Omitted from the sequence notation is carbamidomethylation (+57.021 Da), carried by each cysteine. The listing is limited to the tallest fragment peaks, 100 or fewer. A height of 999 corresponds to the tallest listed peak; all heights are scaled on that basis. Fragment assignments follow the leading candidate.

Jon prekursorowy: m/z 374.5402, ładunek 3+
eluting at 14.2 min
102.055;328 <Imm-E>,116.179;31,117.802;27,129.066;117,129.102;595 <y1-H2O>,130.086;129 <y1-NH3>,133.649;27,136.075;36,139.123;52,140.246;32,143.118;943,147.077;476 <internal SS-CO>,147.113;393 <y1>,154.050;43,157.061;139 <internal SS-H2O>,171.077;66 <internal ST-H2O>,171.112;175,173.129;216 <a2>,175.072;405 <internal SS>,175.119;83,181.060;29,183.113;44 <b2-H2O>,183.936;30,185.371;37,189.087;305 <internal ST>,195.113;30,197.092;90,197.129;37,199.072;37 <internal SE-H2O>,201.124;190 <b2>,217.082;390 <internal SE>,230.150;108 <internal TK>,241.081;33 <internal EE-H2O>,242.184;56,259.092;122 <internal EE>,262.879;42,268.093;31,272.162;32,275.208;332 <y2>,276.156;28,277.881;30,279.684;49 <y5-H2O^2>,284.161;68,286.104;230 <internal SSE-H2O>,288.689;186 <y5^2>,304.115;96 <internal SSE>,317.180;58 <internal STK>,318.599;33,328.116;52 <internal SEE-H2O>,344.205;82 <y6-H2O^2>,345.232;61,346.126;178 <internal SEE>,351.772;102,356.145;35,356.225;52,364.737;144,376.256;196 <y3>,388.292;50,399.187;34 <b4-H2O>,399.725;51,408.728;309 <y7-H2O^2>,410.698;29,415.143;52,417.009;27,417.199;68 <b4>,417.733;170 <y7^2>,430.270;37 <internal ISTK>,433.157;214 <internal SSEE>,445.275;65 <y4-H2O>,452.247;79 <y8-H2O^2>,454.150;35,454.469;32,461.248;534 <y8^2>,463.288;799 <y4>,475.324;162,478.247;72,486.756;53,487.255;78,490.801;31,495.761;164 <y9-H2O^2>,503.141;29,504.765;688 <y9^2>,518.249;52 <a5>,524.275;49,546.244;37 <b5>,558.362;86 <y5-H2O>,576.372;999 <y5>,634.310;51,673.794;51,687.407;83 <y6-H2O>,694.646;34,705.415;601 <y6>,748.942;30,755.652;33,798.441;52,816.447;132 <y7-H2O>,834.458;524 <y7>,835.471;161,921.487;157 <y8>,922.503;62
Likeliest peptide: ISSEEISTKK (confidence 99%)
Molecular formula: C47H84N12O19 | Calculated mass: 1120.5976 Da | Error: +1.1 ppm | Protein match: Dystonin (DST, Q03001) | Position in protein: 1476-1485 | Protein's organism: Homo sapiens | Precursor neutral mass: 1120.599 Da | Residues the ladder does not order: none

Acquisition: The sample was prepared from Homo sapiens. For digestion, trypsin was used. The spectra were recorded with HCD fragmentation.